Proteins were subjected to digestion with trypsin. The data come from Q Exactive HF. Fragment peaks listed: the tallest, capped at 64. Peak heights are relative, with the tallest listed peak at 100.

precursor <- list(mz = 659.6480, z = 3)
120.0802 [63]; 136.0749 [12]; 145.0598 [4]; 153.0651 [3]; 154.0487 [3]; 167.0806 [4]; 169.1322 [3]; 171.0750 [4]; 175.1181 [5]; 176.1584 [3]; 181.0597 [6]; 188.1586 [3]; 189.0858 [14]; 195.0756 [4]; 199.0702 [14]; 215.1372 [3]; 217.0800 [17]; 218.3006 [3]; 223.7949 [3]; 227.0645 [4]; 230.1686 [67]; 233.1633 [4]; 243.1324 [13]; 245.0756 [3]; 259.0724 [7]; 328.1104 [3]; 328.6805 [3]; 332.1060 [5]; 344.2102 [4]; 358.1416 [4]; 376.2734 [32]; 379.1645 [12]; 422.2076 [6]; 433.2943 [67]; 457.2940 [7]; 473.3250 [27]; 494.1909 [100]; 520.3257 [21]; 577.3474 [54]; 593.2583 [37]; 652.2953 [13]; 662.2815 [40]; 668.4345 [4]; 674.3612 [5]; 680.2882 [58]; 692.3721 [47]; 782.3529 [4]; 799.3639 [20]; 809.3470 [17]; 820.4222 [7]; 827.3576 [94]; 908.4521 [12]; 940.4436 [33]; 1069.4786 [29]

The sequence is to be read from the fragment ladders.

With m/z 659.6480 and charge 3+, the precursor has a neutral mass of 1975.922 Da.

y series (read from the C-terminus; start 19.018, water plus a proton):
y1 376.2734: +357.2556 = K(+229.16)
y2 433.2943: +57.0209 = G
y3 520.3257: +87.0314 = S
y4 577.3474: +57.0217 = G
y5 692.3721: +115.0247 = D
y7 908.4521: +216.0800 = a gap (could be D + T, or E + S, in either order)
MH+ minus the last y ion: 1068.48 = a gap, not read here

b fragments, read from the N-terminus, starting with one proton (1.007):
b1 379.1645: +378.1572 = C(+45.99) with the terminal +229.16
b2 494.1909: +115.0264 = D
b3 593.2583: +99.0674 = V
b4 680.2882: +87.0299 = S
b5 827.3576: +147.0694 = F
b6 940.4436: +113.0860 = L/I
b7 1069.4786: +129.0350 = E

Partial sequence: [+229.1629]-C[+45.9877]DVSFLE[216.0800 Da]DGSGK[+229.1629]. Any L could be I.

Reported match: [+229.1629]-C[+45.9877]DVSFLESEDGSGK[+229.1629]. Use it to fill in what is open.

216.0800: SE, 216.075 by calculation
Peptide mass: 1975.927 Da (calculated).

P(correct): 0.99
Fragment ions:
y1 +K[+229.1629]: 376.2734
y2 +G: 433.2943
y3 +S: 520.3257
y4 +G: 577.3474
y5 +D: 692.3721
y7 +SE: 908.4521
b1 +[+229.1629]-C[+45.9877]: 379.1645
b2 +D: 494.1909
b3 +V: 593.2583
b4 +S: 680.2882
b5 +F: 827.3576
b6 +L: 940.4436
b7 +E: 1069.4786
y5-H2O: 674.3612
b4-H2O: 662.2815
b5-H2O: 809.3470
a4: 652.2953
a5: 799.3639
int(GS): 145.0598
int(ES-CO): 189.0858
int(ES-H2O): 199.0702
int(LE-CO): 215.1372
int(ES): 217.0800
int(ED-H2O): 227.0645
int(LE): 243.1324
int(ED): 245.0756
int(SED): 332.1060
imm. F: 120.0802
whole tag: 230.1686